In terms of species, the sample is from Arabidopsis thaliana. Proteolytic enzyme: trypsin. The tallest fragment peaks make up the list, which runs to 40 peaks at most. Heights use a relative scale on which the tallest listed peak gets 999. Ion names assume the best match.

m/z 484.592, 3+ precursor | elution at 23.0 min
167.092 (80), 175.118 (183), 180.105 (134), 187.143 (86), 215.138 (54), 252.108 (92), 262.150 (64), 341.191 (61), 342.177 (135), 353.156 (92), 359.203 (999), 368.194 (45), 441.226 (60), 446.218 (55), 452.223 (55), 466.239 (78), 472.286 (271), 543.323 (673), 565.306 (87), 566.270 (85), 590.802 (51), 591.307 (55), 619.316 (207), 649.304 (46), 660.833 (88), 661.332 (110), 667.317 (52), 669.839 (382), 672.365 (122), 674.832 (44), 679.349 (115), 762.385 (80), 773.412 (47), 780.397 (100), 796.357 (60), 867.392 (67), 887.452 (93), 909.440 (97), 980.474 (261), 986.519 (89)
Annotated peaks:
m/z 175.12: y1+
m/z 262.15: y2+
m/z 359.20: y3+
m/z 180.11: y3++
m/z 472.29: y4+
m/z 543.32: y5+
m/z 672.37: y6+
m/z 773.41: y7+
m/z 887.45: y8+
m/z 986.52: y9+
m/z 590.80: y10++
m/z 619.32: y11++
m/z 669.84: y12++
m/z 215.14: b2+
m/z 466.24: b4+
m/z 565.31: b5+
m/z 679.35: b6+
m/z 780.40: b7+
m/z 909.44: b8+
m/z 980.47: b9+
m/z 341.19: y3-H2O+
m/z 342.18: y3-NH3+
m/z 660.83: y12-H2O++
m/z 762.39: b7-H2O+
m/z 446.22: b8-H2O++
m/z 187.14: a2+
m/z 252.11: internal GH(cam)
m/z 353.16: internal TGH(cam)
m/z 452.22: internal TGH(cam)V
m/z 591.31: y10++ isotope
m/z 661.33: y12-H2O++ isotope
Potential peptides:
- LTGH(cam)VNTEALPSR, high
Mods: carbamidomethylation on H4 | Molecular formula: C61H102N20O21 | Monoisotopic mass: 1450.7528 Da | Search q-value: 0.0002 | Precursor neutral mass: 1450.754 Da | Order not fixed by the main ion series: none